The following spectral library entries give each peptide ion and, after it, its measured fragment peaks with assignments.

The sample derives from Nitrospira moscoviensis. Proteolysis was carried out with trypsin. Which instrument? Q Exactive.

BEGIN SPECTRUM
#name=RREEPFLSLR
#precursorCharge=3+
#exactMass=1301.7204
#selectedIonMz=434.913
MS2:
94.538 / 598
98.984 / 3032
100.112 / 3509
102.055 / 1440 imm. E
102.091 / 2759
110.071 / 1871
112.087 / 1603 imm. R-NH3
115.086 / 1297
116.070 / 974
116.456 / 790
120.080 / 3281 imm. F
121.383 / 596
123.116 / 1147
129.102 / 2058
136.076 / 2325
144.957 / 816
147.043 / 1073
148.594 / 1030 b2-NH3 2+
149.959 / 952
153.592 / 875
157.107 / 1456 b2 2+
158.092 / 1977 y1-NH3
169.965 / 1192
170.060 / 738
173.128 / 963
173.360 / 692
173.961 / 1013
175.118 / 6990 y1
187.976 / 4759
199.975 / 3723
200.164 / 1738
201.122 / 1142
202.106 / 1424
207.632 / 3588
209.062 / 747
209.927 / 2473
217.133 / 905
220.405 / 708
221.629 / 3069 b3 2+
227.937 / 1005
233.997 / 1671
235.942 / 10000
239.938 / 1488
245.127 / 841
252.008 / 1056
263.639 / 932
265.953 / 1432
271.175 / 1250 y2-NH3
272.152 / 9463
277.636 / 1356 b4-NH3 2+
284.683 / 1489
286.150 / 8738 b4 2+
295.963 / 2714
300.180 / 5935
300.211 / 1077
303.163 / 759
313.973 / 2665
324.501 / 712
328.212 / 2107
334.725 / 2044
358.212 / 891 y3-NH3
359.227 / 770
375.232 / 3627 y3
384.210 / 752
391.216 / 1266
394.212 / 2313
398.236 / 1077
408.211 / 1034 b6 2+
408.713 / 1183
425.223 / 991 b3-NH3
442.238 / 894
450.754 / 1373
464.750 / 1575 b7 2+
488.317 / 5027 y4
499.261 / 1518 b8-H2O 2+
508.266 / 2159 b8 2+
551.311 / 1134
554.269 / 4381 b4-NH3
564.811 / 888 b9 2+
573.818 / 1632 y9 2+
585.365 / 1013
622.341 / 778
622.837 / 878
635.381 / 2130 y5
643.354 / 887
732.437 / 5273 y6
743.436 / 2743
747.708 / 781
798.375 / 1022
799.388 / 805
836.255 / 1084
974.933 / 806
END SPECTRUM
Match confidence: confident, 99%

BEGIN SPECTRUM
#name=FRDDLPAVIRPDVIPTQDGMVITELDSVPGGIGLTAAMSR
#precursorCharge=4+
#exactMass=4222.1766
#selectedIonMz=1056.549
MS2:
296.195 / 310
297.190 / 500
298.138 / 337
325.187 / 522 internal PGGI
327.164 / 307 internal PTQ
347.227 / 730
353.218 / 313
393.191 / 363 y3
419.204 / 262 b3
442.192 / 390 internal PTQD
452.285 / 514
459.216 / 435
464.227 / 351 y4
494.295 / 270
499.216 / 787 internal PTQDG
534.231 / 989 b4
551.312 / 1044
565.798 / 1725 y12 2+
580.346 / 499
601.282 / 247
636.312 / 470 y6
638.349 / 578
647.311 / 248 b5
649.370 / 253
670.846 / 666
674.313 / 250
677.339 / 245
683.333 / 246
695.369 / 2435
698.371 / 617 b12 2+
702.702 / 604 b19 3+
709.382 / 507
713.348 / 262
747.904 / 757 b13 2+
779.409 / 372 b21 3+
790.949 / 406
795.433 / 276 b14-H2O 2+
804.446 / 5706 b14 2+
805.093 / 365
806.413 / 1938 y8
808.443 / 403
809.434 / 333
814.379 / 721
823.433 / 960
832.382 / 868
887.791 / 250
903.494 / 312 b16 2+
907.448 / 275
923.480 / 1180
936.509 / 580
967.514 / 311 b17 2+
968.504 / 310
974.469 / 262
976.518 / 307 y10
1023.536 / 1128
1025.043 / 1233 b18 2+
1033.537 / 494 y11
1039.545 / 441
1040.541 / 720
1042.517 / 358
1053.550 / 1561 b19 2+
1072.518 / 293
1106.072 / 482
1110.556 / 366 b20-NH3 2+
1112.584 / 301 y12-H2O
1119.069 / 2053 b20 2+
1119.813 / 323
1130.592 / 10000 y12
1138.567 / 2688
1154.595 / 430
1155.108 / 906
1168.595 / 911 b21 2+
1169.103 / 1833 b21 2+ 13C
1211.142 / 466
1219.589 / 317
1225.136 / 934 b22 2+
1227.097 / 298
1229.649 / 507 y13
1237.629 / 1029
1283.645 / 372
1300.624 / 347
1316.684 / 471 y14
1340.180 / 412 b24 2+
1340.680 / 788 b24 2+ 13C
1400.702 / 945
1431.694 / 411
1454.744 / 409
1488.746 / 747 b27-H2O 2+
1497.717 / 366
1499.290 / 283
1515.728 / 1548
1533.811 / 471
1534.282 / 473
1538.778 / 300 b28-NH3 2+
1547.778 / 447
1614.780 / 849
1743.814 / 368
1839.864 / 258
1871.875 / 394
3236.410 / 274
END SPECTRUM
Match confidence: confident, 99%

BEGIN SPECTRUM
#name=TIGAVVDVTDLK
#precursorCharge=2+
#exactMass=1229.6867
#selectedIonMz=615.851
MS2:
86.097 / 4153 imm. L/I
92.914 / 531
101.071 / 1003
110.071 / 933
117.589 / 483
120.080 / 2356
129.102 / 868 y1-H2O
130.064 / 410
136.075 / 637
141.102 / 406
147.112 / 1265 y1
159.091 / 3931
159.112 / 659
169.133 / 479
169.401 / 389
171.112 / 510 internal IG
175.118 / 897
183.148 / 878
187.143 / 10000 a2
211.143 / 829
215.139 / 1426 b2
228.133 / 517 internal GAV
240.095 / 478
254.148 / 422 b3-H2O
258.159 / 751
260.195 / 667 y2
272.159 / 773 b3
314.164 / 467
317.214 / 424
326.143 / 414
332.108 / 527
358.066 / 687
359.062 / 529
413.216 / 517
430.237 / 1088
437.230 / 771
470.367 / 516
485.756 / 718
690.357 / 698 y6
729.384 / 2219
789.422 / 768 y7
828.443 / 500
888.494 / 605 y8
907.433 / 645
938.489 / 458
1016.542 / 1411 y10
1209.525 / 535
1260.689 / 488
END SPECTRUM
Match confidence: confident, 99%